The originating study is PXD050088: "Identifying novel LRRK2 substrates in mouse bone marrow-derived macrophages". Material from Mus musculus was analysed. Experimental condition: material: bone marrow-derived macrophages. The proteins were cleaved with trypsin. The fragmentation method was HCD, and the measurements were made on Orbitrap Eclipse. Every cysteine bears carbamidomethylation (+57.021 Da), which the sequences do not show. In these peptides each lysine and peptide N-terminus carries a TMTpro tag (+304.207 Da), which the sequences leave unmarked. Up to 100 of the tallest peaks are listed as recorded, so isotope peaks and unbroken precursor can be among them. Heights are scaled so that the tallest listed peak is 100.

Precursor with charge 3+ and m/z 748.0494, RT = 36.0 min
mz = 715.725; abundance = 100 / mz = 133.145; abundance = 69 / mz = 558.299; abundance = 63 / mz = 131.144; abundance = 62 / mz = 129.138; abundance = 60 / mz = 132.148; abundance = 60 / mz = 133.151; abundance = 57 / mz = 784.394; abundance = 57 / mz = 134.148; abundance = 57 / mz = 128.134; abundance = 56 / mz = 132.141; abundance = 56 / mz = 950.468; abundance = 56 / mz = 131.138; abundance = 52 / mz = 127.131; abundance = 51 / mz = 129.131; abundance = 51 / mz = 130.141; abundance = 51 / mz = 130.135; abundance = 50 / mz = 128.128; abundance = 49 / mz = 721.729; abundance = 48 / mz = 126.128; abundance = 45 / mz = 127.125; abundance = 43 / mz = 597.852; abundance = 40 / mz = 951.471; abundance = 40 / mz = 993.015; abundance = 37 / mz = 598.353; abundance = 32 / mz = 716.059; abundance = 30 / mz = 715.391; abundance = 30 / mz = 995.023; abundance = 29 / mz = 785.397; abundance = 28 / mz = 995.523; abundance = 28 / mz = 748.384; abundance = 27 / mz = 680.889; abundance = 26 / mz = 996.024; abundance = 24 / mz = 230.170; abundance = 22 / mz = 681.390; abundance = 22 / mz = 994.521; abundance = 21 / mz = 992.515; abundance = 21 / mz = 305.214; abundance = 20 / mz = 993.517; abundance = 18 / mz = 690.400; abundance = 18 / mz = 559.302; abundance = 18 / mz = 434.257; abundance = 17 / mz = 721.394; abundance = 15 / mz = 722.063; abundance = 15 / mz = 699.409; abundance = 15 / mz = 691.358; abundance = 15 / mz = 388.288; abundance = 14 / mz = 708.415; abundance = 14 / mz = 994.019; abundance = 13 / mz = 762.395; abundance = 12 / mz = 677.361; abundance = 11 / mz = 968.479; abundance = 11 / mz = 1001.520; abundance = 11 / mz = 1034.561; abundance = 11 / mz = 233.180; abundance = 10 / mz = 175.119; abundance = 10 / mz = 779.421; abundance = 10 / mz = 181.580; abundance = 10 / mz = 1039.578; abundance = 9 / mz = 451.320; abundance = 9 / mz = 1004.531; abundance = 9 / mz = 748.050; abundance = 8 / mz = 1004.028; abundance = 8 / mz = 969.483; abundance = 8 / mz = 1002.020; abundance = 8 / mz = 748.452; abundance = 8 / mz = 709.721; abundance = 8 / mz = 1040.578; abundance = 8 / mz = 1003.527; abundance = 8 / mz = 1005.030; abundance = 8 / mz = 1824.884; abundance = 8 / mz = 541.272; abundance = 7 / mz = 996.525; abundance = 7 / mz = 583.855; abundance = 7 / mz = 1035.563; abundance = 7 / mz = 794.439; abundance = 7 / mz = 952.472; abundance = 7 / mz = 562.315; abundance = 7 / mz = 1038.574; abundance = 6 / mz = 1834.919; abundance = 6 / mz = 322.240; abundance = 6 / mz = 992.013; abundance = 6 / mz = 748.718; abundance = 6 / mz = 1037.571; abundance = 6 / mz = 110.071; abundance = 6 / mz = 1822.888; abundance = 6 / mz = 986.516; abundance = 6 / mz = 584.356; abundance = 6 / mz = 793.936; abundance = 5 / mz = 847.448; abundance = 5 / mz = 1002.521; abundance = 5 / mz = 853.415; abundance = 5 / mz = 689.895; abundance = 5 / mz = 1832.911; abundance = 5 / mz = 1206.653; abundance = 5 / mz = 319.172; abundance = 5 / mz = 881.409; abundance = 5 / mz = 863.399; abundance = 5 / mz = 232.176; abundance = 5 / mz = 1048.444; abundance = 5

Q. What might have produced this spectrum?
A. EQEAKPS[Phospho]PEPAAGSR
Reliability: 99%

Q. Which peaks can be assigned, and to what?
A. 175.119: y(1)+, 319.172: y(3)+, 558.299: y(6)+, 784.394: y(8)+, 1048.444: y(10)+, 434.257: b(1)+, 562.315: b(2)+, 691.358: b(3)+, 762.395: b(4)+, 597.852: b(5)++, 541.272: y(6)-NH3+, 853.415: y(9)-H3PO4+, 950.468: y(10)-H3PO4+, 680.889: b(7)-H3PO4++, 793.936: b(9)-H3PO4++, 1834.919: b(11)-H2O+, 715.391: prec-H3PO4+++, 748.050: prec+++, 305.214: whole tag, 126.128: reporter ion, 127.125: reporter ion, 127.131: reporter ion, 128.128: reporter ion, 128.134: reporter ion, 129.131: reporter ion, 129.138: reporter ion, 130.135: reporter ion, 130.141: reporter ion, 131.138: reporter ion, 131.144: reporter ion, 132.141: reporter ion, 132.148: reporter ion, 133.145: reporter ion, 133.151: reporter ion, 134.148: reporter ion, 559.302: y(6)+ M+1, 598.353: b(5)++ M+1, 681.390: b(7)-H3PO4++ M+1, 785.397: y(8)+ M+1, 794.439: b(9)-H3PO4++ M+1, 951.471: y(10)-H3PO4+ M+1, 952.472: y(10)-H3PO4+ M+2